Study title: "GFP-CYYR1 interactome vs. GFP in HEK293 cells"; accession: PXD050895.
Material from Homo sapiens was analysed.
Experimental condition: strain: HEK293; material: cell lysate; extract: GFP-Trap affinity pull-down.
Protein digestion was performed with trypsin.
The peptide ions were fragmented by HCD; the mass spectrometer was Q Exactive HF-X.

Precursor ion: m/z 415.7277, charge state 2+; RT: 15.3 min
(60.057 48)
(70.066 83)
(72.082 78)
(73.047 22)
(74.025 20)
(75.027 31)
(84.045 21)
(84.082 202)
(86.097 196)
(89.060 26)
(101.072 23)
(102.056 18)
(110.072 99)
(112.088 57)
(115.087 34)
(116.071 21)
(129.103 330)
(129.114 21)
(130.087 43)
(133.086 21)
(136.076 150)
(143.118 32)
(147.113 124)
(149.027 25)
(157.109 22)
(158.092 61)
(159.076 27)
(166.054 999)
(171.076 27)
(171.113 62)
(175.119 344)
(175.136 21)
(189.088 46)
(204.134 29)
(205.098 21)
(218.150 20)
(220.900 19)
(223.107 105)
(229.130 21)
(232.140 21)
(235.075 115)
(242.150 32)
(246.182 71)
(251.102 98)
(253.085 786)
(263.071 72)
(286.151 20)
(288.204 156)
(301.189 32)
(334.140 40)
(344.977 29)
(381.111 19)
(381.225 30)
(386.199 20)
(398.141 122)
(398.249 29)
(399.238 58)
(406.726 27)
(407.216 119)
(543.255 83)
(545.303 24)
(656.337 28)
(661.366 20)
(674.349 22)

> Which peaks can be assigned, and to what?
175.119: y1, 86.097: Imm-L/I, 288.204: y2, 407.216: prec-NH3^2, 543.255: b5, 158.092: y1-NH3, 399.238: y3-H2O, 112.088: Imm-R-NH3, 656.337: b6, 406.726: prec-H2O^2, 545.303: y5, 674.349: y6, 157.109: y1-H2O, 84.045: Imm-E-H2O, 129.114: a1, 286.151: b2, 102.056: Imm-E

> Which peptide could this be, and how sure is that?
1. REGAEIR	0.90